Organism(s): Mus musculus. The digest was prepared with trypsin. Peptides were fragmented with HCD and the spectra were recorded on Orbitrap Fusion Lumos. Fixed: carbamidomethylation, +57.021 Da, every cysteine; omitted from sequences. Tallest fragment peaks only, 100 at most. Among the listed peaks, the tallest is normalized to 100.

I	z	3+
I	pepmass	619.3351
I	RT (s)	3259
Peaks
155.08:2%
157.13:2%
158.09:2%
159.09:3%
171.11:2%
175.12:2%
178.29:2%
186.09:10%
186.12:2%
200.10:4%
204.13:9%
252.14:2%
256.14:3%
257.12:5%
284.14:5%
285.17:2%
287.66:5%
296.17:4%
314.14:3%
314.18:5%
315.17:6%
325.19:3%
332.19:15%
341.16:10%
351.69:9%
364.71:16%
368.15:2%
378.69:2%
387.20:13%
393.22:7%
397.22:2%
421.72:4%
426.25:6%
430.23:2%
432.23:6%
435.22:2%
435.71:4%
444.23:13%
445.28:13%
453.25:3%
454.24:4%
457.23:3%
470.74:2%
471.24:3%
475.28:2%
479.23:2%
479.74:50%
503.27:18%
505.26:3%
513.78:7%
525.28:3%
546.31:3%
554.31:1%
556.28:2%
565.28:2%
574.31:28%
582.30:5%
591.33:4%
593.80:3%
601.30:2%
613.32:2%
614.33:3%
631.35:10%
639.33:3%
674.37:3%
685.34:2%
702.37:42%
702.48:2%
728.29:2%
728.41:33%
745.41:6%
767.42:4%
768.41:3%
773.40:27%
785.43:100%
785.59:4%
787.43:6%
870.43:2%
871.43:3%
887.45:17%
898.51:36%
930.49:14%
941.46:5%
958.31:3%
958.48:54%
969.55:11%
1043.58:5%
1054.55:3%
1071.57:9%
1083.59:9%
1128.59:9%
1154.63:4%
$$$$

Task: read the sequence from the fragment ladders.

Precursor m/z 619.3351, charge 3+, neutral mass 1854.983 Da.

y ions, from the C-terminus, starting at water plus a proton (19.018):
y2 204.13: +185.11 = a gap consistent with G + K
y3 332.19: +128.06 = Q
y4 445.28: +113.09 = L/I
y5 631.35: +186.07 = W
y6 728.41: +97.06 = P
y7 785.43: +57.02 = G
y8 898.51: +113.08 = L/I
y9 969.55: +71.04 = A
y10 1083.59: +114.04 = N
y11 1154.63: +71.04 = A
Last y ion to whole peptide (MH+): 701.36 = a stretch of undetermined residues

b fragments, read from the N-terminus, starting with one proton (1.007):
b2 285.17: +284.16 = a gap consistent with Q + R
b3 432.23: +147.06 = F
b4 503.27: +71.04 = A
b5 574.31: +71.04 = A
b6 702.37: +128.06 = Q
b7 773.40: +71.03 = A
b8 887.45: +114.05 = N
b9 958.48: +71.03 = A
b10 1071.57: +113.09 = L/I
b11 1128.59: +57.02 = G

That gives <284.16>FAAQANALGPWLQ<185.11>; these steps do not settle the rest. L is written for L/I.

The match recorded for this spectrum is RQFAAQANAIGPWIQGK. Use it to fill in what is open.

284.16: RQ, 284.160 by calculation
185.11: GK, 185.116 by calculation
Its calculated mass is 1854.985 Da, and the precursor gives 1854.983.

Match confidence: 99%
Ion assignments: 204.13 y(2) | 332.19 y(3) | 445.28 y(4) | 631.35 y(5) | 728.41 y(6) | 364.71 y(6)²⁺ | 785.43 y(7) | 393.22 y(7)²⁺ | 898.51 y(8) | 969.55 y(9) | 1083.59 y(10) | 1154.63 y(11) | 285.17 b(2) | 432.23 b(3) | 503.27 b(4) | 252.14 b(4)²⁺ | 574.31 b(5) | 287.66 b(5)²⁺ | 702.37 b(6) | 351.69 b(6)²⁺ | 773.40 b(7) | 387.20 b(7)²⁺ | 887.45 b(8) | 444.23 b(8)²⁺ | 958.48 b(9) | 479.74 b(9)²⁺ | 1071.57 b(10) | 1128.59 b(11) | 613.32 b(12)²⁺ | 186.12 y(2)-H2O | 314.18 y(3)-H2O | 315.17 y(3)-NH3 | 614.33 y(5)-NH3 | 768.41 y(7)-NH3 | 685.34 b(6)-NH3 | 378.69 b(7)-NH3²⁺ | 435.22 b(8)-H2O²⁺ | 435.71 b(8)-NH3²⁺ | 941.46 b(9)-NH3 | 470.74 b(9)-H2O²⁺ | 471.24 b(9)-NH3²⁺ | 1054.55 b(10)-NH3 | 556.28 b(11)-NH3²⁺ | 475.28 a(4) | 546.31 a(5) | 674.37 a(6) | 745.41 a(7) | 930.49 a(9) | 1043.58 a(10) | 155.08 int(GP) | 158.09 int(AN-CO) | 171.11 int(IG) | 186.09 int(AN) | 200.10 int(AQ) | 256.14 int(PW-CO) | 257.12 int(ANA) | 284.14 int(PW) | 341.16 int(GPW) | 397.22 int(PWI) | 454.24 int(IGPW) | 525.28 int(PWIQ) | 582.30 int(PWIQG) | 159.09 imm. W